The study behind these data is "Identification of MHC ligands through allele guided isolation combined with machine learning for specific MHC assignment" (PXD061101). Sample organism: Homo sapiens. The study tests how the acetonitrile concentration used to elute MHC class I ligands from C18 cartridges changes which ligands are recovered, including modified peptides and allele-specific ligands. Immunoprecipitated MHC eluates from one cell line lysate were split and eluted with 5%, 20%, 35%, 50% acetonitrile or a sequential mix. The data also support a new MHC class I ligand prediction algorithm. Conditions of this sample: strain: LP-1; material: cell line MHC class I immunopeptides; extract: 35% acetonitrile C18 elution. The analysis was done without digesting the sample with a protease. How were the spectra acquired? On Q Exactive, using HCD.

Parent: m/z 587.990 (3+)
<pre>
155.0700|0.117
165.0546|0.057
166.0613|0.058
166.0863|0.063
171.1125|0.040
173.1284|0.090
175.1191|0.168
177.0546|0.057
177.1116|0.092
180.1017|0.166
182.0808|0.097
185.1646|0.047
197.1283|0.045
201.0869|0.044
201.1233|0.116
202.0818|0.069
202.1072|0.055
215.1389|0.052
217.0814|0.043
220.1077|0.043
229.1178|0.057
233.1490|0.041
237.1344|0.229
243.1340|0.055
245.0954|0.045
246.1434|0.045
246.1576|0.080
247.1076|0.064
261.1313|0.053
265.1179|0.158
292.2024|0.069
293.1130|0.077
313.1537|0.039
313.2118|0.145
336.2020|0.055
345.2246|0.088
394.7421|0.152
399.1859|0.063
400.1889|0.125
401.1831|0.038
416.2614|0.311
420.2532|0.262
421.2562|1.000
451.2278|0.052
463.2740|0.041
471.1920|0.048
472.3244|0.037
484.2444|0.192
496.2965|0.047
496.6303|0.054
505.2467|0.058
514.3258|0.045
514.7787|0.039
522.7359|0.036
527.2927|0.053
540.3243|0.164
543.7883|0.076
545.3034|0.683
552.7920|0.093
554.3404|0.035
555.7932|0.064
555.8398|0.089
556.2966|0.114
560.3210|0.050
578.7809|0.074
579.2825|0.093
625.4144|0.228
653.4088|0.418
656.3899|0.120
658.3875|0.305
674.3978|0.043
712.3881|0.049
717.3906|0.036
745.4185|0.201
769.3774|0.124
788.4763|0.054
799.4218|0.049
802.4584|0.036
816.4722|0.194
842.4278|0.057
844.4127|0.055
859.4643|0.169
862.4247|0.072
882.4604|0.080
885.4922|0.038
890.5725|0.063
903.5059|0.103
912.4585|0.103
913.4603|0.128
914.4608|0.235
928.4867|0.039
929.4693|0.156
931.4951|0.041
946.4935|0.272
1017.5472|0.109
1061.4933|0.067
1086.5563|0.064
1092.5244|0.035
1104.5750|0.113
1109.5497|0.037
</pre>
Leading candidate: VGRINIYSNSLEAVAR
How sure: secure, 99%
Modifications: none | Intensity explained: 39% | Backbone bonds with an ion: 11 of 15 | Taxon: Homo sapiens | Measured neutral mass: 1760.948 Da
Assignments: 545.3034 -> y5; 653.4088 -> b6; 416.2614 -> y4; 658.3875 -> y6; 946.4935 -> y9; 625.4144 -> a6; 745.4185 -> y7; 816.4722 -> b7; 859.4643 -> y8; 175.1191 -> y1; 540.3243 -> b5; 929.4693 -> y9-NH3; 1104.5750 -> b10; 1017.5472 -> b9; 903.5059 -> b8; 552.7920 -> b10(2+); 345.2246 -> y3; 246.1576 -> y2; 543.7883 -> b10-H2O(2+); 842.4278 -> y8-NH3; 788.4763 -> a7; 527.2927 -> y5-H2O; 928.4867 -> y9-H2O; 885.4922 -> b8-H2O; 1109.5497 -> y10; 1092.5244 -> y10-NH3